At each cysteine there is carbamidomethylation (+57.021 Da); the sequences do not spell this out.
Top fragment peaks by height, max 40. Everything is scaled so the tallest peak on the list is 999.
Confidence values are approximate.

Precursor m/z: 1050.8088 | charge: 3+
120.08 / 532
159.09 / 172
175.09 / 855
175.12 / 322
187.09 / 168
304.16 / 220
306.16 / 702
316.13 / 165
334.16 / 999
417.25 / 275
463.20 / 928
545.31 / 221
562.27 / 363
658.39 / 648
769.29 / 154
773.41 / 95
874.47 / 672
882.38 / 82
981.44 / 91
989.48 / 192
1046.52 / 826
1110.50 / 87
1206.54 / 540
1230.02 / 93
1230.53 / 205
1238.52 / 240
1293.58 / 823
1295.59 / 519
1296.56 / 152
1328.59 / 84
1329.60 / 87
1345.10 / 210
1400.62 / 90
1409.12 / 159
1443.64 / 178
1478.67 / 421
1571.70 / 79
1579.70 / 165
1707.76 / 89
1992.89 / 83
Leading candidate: FWEVICGEHGIDQTGQSCGDTDLQLER [0.99]
Modifications: only the fixed ones | Chemical formula: C132H200N38O48S2 | Calculated mass: 3149.3819 Da | Bonds covered: 20 of 26 | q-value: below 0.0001 | Taxon: Arabidopsis thaliana | Precursor neutral mass: 3149.405 Da
Explained peaks:
- immonium F, 120.08
- immonium W, 159.09
- y1, 175.12
- y2, 304.16
- a2, 306.16
- WE internal, 316.13
- b2, 334.16
- y3, 417.25
- b3, 463.20
- y4, 545.31
- b4, 562.27
- y5, 658.39
- y6, 773.41
- y7, 874.47
- y8, 989.48
- y9, 1046.52
- y10, 1206.54
- y22-NH3++, 1230.02
- y22-NH3++ isotope, 1230.53
- y22++, 1238.52
- y11, 1293.58
- b11, 1328.59
- b11 isotope, 1329.60
- y25-NH3++, 1400.62
- y25++, 1409.12
- b12, 1443.64
- y13, 1478.67
- b13, 1571.70
- y14, 1579.70
- y15, 1707.76
- y18, 1992.89

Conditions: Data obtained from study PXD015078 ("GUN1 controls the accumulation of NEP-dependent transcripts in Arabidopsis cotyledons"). The sample is from Arabidopsis thaliana. Experimental condition: strain: Col-0; genotype: wild type; material: seedlings (cotyledons); treatment: lincomycin; time: 6 days after sowing; extract: soluble protein fraction. Proteins were subjected to digestion with trypsin. Measured on Q Exactive.